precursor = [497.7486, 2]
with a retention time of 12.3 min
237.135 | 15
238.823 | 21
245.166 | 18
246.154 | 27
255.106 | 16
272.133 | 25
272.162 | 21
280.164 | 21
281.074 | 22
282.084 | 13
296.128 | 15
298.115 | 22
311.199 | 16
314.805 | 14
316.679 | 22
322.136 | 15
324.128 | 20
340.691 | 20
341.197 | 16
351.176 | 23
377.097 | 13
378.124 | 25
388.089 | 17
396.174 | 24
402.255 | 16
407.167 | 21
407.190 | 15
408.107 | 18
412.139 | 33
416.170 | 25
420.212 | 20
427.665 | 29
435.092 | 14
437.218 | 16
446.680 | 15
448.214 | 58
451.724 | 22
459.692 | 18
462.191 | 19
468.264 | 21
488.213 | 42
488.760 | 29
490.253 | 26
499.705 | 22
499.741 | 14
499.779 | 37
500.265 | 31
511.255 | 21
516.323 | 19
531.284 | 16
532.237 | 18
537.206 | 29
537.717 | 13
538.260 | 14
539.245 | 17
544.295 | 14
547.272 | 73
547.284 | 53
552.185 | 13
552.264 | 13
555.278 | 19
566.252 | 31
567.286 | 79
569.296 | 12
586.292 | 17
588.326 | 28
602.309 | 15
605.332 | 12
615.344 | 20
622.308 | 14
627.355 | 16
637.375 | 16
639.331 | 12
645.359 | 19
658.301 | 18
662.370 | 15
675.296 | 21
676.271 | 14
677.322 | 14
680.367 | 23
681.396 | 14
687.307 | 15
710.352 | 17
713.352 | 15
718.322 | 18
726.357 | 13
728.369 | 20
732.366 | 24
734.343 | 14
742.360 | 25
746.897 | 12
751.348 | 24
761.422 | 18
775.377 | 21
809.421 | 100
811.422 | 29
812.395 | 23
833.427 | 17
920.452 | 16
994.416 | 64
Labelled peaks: no assignments
Interpretation: none found

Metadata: Sample source (organism): Caulobacter vibrioides NA1000. Sample conditions: strain: NA1000; material: whole cells. Digestion of the proteins employed trypsin. Note that the instrument was timsTOF Pro.